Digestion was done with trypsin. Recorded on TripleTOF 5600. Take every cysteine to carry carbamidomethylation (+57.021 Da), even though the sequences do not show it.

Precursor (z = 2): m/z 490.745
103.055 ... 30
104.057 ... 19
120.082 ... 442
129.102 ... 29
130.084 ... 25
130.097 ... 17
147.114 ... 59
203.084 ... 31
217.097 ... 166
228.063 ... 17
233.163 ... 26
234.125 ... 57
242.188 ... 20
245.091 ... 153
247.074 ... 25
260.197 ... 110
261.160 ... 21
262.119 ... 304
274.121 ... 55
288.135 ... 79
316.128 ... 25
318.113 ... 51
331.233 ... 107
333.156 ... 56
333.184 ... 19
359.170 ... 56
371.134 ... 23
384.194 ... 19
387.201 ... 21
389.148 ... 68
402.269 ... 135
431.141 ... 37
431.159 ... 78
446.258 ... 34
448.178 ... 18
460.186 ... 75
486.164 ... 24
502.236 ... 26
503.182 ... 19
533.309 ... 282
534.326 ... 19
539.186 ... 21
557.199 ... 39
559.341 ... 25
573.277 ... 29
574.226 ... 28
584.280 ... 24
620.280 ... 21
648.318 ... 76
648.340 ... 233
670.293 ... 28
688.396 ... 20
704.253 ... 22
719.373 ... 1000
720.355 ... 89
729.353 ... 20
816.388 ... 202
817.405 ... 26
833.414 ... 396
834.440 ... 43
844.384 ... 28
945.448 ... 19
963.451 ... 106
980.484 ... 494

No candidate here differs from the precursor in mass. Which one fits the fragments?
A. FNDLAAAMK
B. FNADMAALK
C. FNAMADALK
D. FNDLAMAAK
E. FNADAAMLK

The answer is B.

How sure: 99%
Annotated peaks: 719.373 = y7, 980.484 = prec, 120.082 = immonium F, 833.414 = y8, 262.119 = b2, 533.309 = y5, 648.340 = y6, 816.388 = y8-NH3, 245.091 = b2-NH3, 402.269 = y4, 260.197 = y2, 331.233 = y3, 431.159 = b4-NH3, 389.148 = internal ADMA, 147.114 = y1, 234.125 = a2, 333.156 = b3, 274.121 = internal MAA, 318.113 = internal ADM, 203.084 = internal MA, 129.102 = y1-H2O, 247.074 = internal DM, 130.084 = y1-NH3, 316.128 = b3-NH3, 242.188 = y2-H2O, 448.178 = b4